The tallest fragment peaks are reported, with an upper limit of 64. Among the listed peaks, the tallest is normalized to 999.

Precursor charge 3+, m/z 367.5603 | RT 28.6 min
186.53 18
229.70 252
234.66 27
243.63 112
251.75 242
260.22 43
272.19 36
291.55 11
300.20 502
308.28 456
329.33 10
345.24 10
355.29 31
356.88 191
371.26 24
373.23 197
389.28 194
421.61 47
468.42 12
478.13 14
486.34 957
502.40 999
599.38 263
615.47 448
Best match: LKDEIITLR (prob. 0.98)
Modifications: none
Intensity explained: 91%
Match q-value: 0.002
Neutral mass: 1099.659 Da
Order taken from the database: L1-D3, T7-R9
Fragment annotation:
m/z 502.40: y4
m/z 486.34: b4
m/z 300.20: b5++
m/z 308.28: y5++
m/z 615.47: y5
m/z 599.38: b5
m/z 251.75: y4++
m/z 373.23: y6++
m/z 389.28: y3
m/z 356.88: b6++
m/z 243.63: b4++
m/z 234.66: b4-H2O++
m/z 371.26: y3-H2O

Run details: The sample originates from Arabidopsis thaliana. The study maps the protein interaction network of the five adaptor protein complexes and the TPLATE complex in Arabidopsis thaliana. It uses affinity purification (single-step and tandem) and TurboID proximity labelling with tagged baits in transgenic cell suspension cultures. A hub protein, P34, was identified and studied as a stability regulator of clathrin-associated AP complexes. Recorded for this sample: material: cell suspension culture. The digest was prepared with trypsin. Expect fragment mass errors of up to 0.5 m/z.